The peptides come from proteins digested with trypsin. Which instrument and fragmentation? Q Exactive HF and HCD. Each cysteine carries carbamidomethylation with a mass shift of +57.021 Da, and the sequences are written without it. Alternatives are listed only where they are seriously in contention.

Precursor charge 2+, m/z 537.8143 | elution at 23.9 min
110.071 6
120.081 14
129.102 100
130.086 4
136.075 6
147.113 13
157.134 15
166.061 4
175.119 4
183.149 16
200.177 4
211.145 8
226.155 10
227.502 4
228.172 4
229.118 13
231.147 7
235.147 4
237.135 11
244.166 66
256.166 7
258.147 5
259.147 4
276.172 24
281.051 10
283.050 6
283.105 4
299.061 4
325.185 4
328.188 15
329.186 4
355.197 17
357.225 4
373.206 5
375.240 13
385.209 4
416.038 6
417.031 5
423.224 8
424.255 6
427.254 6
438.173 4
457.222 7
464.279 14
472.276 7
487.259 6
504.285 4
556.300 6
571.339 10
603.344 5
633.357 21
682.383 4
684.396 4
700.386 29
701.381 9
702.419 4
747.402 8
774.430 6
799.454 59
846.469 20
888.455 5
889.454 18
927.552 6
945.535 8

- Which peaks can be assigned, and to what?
  147.113 (y1) | 244.166 (y2) | 373.206 (y3) | 472.276 (y4) | 571.339 (y5) | 700.386 (y6) | 799.454 (y7) | 927.552 (y8) | 464.279 (y8^2+) | 276.172 (b2) | 375.240 (b3) | 504.285 (b4) | 603.344 (b5) | 702.419 (b6) | 129.102 (y1-H2O) | 130.086 (y1-NH3) | 226.155 (y2-H2O) | 355.197 (y3-H2O) | 682.383 (y6-H2O) | 259.147 (b2-NH3) | 357.225 (b3-H2O) | 487.259 (b4-NH3) | 200.177 (int KV-CO) | 228.172 (int KV) | 229.118 (int VE) | 328.188 (int VEV) | 427.254 (int VEVV) | 120.081 (immonium F)

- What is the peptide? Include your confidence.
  {"FKVEVVEPK": "almost certain, 99%"}

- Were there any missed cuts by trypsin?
  1; cleavage was missed after K2.

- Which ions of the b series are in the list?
  b2, b3, b4, b5 and b6.